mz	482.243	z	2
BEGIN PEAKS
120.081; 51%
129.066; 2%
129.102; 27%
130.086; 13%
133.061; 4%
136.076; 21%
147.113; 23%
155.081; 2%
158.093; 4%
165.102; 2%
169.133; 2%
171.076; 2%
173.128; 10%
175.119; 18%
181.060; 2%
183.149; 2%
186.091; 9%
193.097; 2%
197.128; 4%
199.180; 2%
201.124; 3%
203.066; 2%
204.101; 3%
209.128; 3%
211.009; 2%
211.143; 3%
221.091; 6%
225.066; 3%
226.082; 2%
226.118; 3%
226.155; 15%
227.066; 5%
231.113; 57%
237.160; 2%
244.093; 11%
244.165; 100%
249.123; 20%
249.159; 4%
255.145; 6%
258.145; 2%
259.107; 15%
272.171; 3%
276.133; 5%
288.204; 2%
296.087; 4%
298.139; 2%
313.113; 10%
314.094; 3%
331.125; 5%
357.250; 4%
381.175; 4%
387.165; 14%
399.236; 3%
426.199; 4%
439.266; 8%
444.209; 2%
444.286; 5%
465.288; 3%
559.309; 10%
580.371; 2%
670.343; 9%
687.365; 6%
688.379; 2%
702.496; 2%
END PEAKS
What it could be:
1. EFQDSIPK: firm
Modified residues: none | Monoisotopic mass: 962.4709 Da | Neutral mass: 962.471 Da | Order not shown by the fragments: E1-F2
Fragment assignments:
BEGIN PEAKS
120.081; 51% = immonium F
129.066; 2% = none
129.102; 27% = y(1)-H2O
130.086; 13% = y(1)-NH3
133.061; 4% = none
136.076; 21% = none
147.113; 23% = y(1)
155.081; 2% = none
158.093; 4% = none
165.102; 2% = none
169.133; 2% = none
171.076; 2% = none
173.128; 10% = int(SI-CO)
175.119; 18% = none
181.060; 2% = none
183.149; 2% = int(IP-CO)
186.091; 9% = none
193.097; 2% = none
197.128; 4% = none
199.180; 2% = none
201.124; 3% = int(SI)
203.066; 2% = int(DS)
204.101; 3% = none
209.128; 3% = none
211.009; 2% = none
211.143; 3% = int(IP)
221.091; 6% = none
225.066; 3% = none
226.082; 2% = none
226.118; 3% = none
226.155; 15% = y(2)-H2O
227.066; 5% = none
231.113; 57% = none
237.160; 2% = none
244.093; 11% = int(QD)
244.165; 100% = y(2)
249.123; 20% = a(2)
249.159; 4% = none
255.145; 6% = none
258.145; 2% = none
259.107; 15% = b(2)-H2O
272.171; 3% = none
276.133; 5% = int(FQ)
288.204; 2% = none
296.087; 4% = none
298.139; 2% = none
313.113; 10% = int(QDS-H2O)
314.094; 3% = none
331.125; 5% = int(QDS)
357.250; 4% = y(3)
381.175; 4% = none
387.165; 14% = b(3)-H2O
399.236; 3% = none
426.199; 4% = none
439.266; 8% = none
444.209; 2% = int(QDSI)
444.286; 5% = y(4)
465.288; 3% = none
559.309; 10% = y(5)
580.371; 2% = none
670.343; 9% = y(6)-NH3
687.365; 6% = y(6)
688.379; 2% = none
702.496; 2% = none
END PEAKS

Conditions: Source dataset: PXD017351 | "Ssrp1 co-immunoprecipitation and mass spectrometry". The sample under study is from Mus musculus. Recorded for this sample: strain: E14 embryonic stem cells; material: cells; treatment: control: 3HA tag only (empty pCAG-3HA); extract: anti-HA immunoprecipitation. Proteins were cut into peptides with trypsin. The instrument in this experiment was Q Exactive; ions were fragmented by HCD.